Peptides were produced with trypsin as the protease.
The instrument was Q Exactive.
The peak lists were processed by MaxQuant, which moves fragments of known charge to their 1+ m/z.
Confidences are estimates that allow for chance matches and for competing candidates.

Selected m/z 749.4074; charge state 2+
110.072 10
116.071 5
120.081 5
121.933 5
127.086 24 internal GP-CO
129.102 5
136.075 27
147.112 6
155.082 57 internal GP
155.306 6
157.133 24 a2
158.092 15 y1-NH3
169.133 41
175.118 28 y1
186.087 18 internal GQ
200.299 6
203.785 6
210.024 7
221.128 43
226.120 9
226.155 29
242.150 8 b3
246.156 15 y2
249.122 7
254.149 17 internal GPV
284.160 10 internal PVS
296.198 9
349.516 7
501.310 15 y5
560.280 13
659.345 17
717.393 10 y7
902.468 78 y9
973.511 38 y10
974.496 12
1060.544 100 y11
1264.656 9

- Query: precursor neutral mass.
  The expression (m/z − 1.00728) × 2 evaluates to 1496.800 Da.

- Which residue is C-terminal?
  R = arginine.

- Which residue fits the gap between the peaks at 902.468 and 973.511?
  Delta = 71.043; match: alanine (A) (residue mass 71.037).

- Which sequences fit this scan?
  ALGPVSAGQTDAAIAR (prob. 99%)

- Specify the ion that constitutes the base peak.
  The peak at m/z 1060.544 is assigned to y11, which represents the last 11 residues (SAGQTDAAIAR), charge 1+.